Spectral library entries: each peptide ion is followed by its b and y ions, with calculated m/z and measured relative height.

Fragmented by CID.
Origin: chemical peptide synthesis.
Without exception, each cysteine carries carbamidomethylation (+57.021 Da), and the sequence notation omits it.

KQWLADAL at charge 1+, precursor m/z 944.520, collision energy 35
m=389.203 h=2.0 y4
m=443.240 h=9.0 b3
m=502.287 h=2.0 y5
m=556.324 h=23.0 b4
m=627.361 h=42.0 b5
m=688.366 h=20.0 y6
m=742.388 h=100.0 b6
m=813.425 h=99.0 b7
m=816.425 h=12.0 y7

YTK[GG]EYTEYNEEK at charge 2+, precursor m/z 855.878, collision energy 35
m=276.155 h=4.0 y2
m=405.198 h=3.0 y3
m=507.256 h=18.0 b3
m=519.241 h=14.0 y4
m=636.299 h=19.0 b4
m=682.304 h=32.0 y5
m=723.823 h=100.0 y10 2+
m=774.347 h=23.0 y11 2+
m=782.826 h=2.0 b11 2+
m=799.362 h=49.0 b5
m=811.347 h=25.0 y6
m=900.410 h=9.0 b6
m=912.395 h=50.0 y7
m=1029.452 h=12.0 b7
m=1075.458 h=63.0 y8
m=1192.516 h=10.0 b8
m=1204.500 h=54.0 y9
m=1306.559 h=4.0 b9
m=1435.601 h=8.0 b10
m=1446.638 h=8.0 y10
m=1547.686 h=1.0 y11
m=1564.644 h=6.0 b11

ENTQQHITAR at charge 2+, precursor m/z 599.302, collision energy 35
m=175.119 h=10.0 y1
m=244.093 h=7.0 b2
m=246.156 h=19.0 y2
m=345.140 h=3.0 b3
m=347.204 h=100.0 y3
m=369.662 h=3.0 b6 2+
m=426.204 h=3.0 b7 2+
m=427.236 h=13.0 y7 2+
m=460.288 h=57.0 y4
m=473.199 h=10.0 b4
m=476.728 h=6.0 b8 2+
m=477.759 h=74.0 y8 2+
m=512.246 h=3.0 b9 2+
m=534.781 h=60.0 y9 2+
m=725.405 h=76.0 y6
m=738.317 h=21.0 b6
m=851.401 h=42.0 b7
m=853.464 h=21.0 y7
m=952.448 h=9.0 b8
m=954.512 h=15.0 y8
m=1023.485 h=11.0 b9

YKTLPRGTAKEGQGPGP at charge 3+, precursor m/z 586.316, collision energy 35
m=292.166 h=7.0 b2
m=471.238 h=2.0 y10 2+
m=506.297 h=2.0 b4
m=512.246 h=1.0 y6
m=558.830 h=2.0 b10 2+
m=577.799 h=7.0 y12 2+
m=626.326 h=6.0 y13 2+
m=682.868 h=14.0 y14 2+
m=715.891 h=2.0 b13 2+
m=733.392 h=100.0 y15 2+
m=744.402 h=1.0 b14 2+
m=792.928 h=2.0 b15 2+
m=797.439 h=2.0 y16 2+
m=821.439 h=3.0 b16 2+

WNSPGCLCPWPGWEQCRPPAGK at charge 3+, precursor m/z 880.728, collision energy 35
m=301.130 h=4.0 b2
m=388.162 h=5.0 b3
m=457.237 h=1.0 y8 2+
m=469.277 h=3.0 y5
m=521.759 h=2.0 y9 2+
m=614.798 h=1.0 y10 2+
m=625.378 h=2.0 y6
m=643.309 h=3.0 y11 2+
m=691.835 h=30.0 y12 2+
m=702.266 h=2.0 b6
m=784.875 h=4.0 y13 2+
m=785.409 h=6.0 y7
m=815.350 h=4.0 b7
m=833.401 h=39.0 y14 2+
m=913.467 h=25.0 y8
m=969.959 h=14.0 y16 2+
m=975.381 h=4.0 b8
m=1042.510 h=3.0 y9
m=1049.974 h=6.0 y17 2+
m=1072.434 h=1.0 b9
m=1078.485 h=13.0 y18 2+
m=1086.453 h=2.0 b17 2+
m=1127.011 h=100.0 y19 2+
m=1134.980 h=1.0 b18 2+
m=1170.527 h=45.0 y20 2+
m=1219.025 h=2.0 b20 2+
m=1227.549 h=6.0 y21 2+
m=1228.589 h=3.0 y10
m=1247.536 h=3.0 b21 2+
m=1258.513 h=3.0 b10
m=1285.611 h=1.0 y11
m=1382.663 h=3.0 y12

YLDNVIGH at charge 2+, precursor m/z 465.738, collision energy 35
m=156.077 h=3.0 y1
m=213.098 h=9.0 y2
m=277.155 h=27.0 b2
m=326.182 h=20.0 y3
m=327.664 h=3.0 y6 2+
m=384.206 h=1.0 y7 2+
m=392.182 h=7.0 b3
m=425.251 h=6.0 y4
m=506.225 h=2.0 b4
m=539.294 h=9.0 y5
m=605.293 h=8.0 b5
m=654.321 h=100.0 y6
m=718.377 h=4.0 b6
m=767.405 h=6.0 y7

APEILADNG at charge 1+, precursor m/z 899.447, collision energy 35
m=298.140 h=4.0 b3
m=376.146 h=2.0 y4
m=411.224 h=15.0 b4
m=489.230 h=17.0 y5
m=524.308 h=57.0 b5
m=595.345 h=62.0 b6
m=602.314 h=21.0 y6
m=710.372 h=100.0 b7
m=731.357 h=4.0 y7
m=824.415 h=80.0 b8
m=828.410 h=10.0 y8